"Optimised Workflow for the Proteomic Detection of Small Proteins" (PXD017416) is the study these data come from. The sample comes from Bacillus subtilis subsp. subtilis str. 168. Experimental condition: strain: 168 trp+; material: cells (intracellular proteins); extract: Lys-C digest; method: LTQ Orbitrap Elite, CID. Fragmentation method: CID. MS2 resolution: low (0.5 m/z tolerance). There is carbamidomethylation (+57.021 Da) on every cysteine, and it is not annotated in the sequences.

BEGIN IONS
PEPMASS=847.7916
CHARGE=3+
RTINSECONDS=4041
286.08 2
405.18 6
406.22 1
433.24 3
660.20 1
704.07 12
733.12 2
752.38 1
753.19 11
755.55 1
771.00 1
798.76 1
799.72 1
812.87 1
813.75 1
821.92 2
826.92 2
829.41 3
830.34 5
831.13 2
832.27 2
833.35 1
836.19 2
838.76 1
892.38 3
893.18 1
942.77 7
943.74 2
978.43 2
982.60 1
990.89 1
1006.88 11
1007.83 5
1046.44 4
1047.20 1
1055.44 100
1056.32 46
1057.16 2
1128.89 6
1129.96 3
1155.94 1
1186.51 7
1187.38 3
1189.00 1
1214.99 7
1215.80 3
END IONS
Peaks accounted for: 286.08 -> b(3), 405.18 -> a(4), 433.24 -> b(4), 704.07 -> y(19)^3+, 753.19 -> y(20)^3+, 892.38 -> y(15)^2+, 942.77 -> y(16)^2+, 978.43 -> y(17)^2+, 1006.88 -> y(18)^2+ or b(19)^2+, 1055.44 -> y(19)^2+, 1128.89 -> y(20)^2+, 1186.51 -> y(21)^2+, 1214.99 -> y(22)^2+
Putative peptide: IGDFPGATSVYDLTSFDLIRLIK 0.99
Mods: none; Formula: C118H185N27O35; Matched intensity: 62%; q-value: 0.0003; Protein: Bifunctional homocysteine S-methyltransferase/5,10-methylenetetrahydrofolate reductase (yitJ, O06745); Position in protein: 418-440; Measured neutral mass: 2540.353 Da; Order not shown by the fragments: P5-G6, S9-K23